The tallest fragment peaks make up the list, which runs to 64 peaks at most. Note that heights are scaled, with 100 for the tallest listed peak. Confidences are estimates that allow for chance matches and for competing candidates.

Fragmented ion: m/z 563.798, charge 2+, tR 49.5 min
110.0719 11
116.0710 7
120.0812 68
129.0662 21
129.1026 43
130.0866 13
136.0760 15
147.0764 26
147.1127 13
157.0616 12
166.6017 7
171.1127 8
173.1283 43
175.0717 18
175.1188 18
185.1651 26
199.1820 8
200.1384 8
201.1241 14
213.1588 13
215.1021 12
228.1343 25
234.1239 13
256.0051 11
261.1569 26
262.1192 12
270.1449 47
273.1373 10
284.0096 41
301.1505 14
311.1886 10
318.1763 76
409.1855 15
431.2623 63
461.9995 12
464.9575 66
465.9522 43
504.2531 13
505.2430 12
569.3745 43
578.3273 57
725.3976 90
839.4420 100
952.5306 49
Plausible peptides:
#1 SSLNFFLGNK 0.99
Modified residues: none
Theoretical neutral mass: 1125.5819 Da
Share of listed intensity explained: 68%
Protein: 1-acylglycerol-3-phosphate O-acyltransferase PNPLA3 (PNPLA3, Q9NST1)
Location: 452-461
Species: Homo sapiens
Neutral mass: 1125.581 Da
Fragment ions:
y7 839.4420
y6 725.3976
y3 318.1763
immonium F 120.0812
y4 431.2623
y5 578.3273
y8 952.5306
b3-H2O 270.1449
int SL-CO 173.1283
y1-H2O 129.1026
y2 261.1569
a2 147.0764
int LN 228.1343
b2 175.0717
int NFF 409.1855
int SL 201.1241
y3-NH3 301.1505
y1-NH3 130.0866
y1 147.1127
int NF-CO 234.1239
int NF 262.1192
b2-H2O 157.0616
int LN-CO 200.1384
int LG 171.1127

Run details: The sample comes from Homo sapiens. The digest was prepared with trypsin. Ion dissociation was performed by HCD.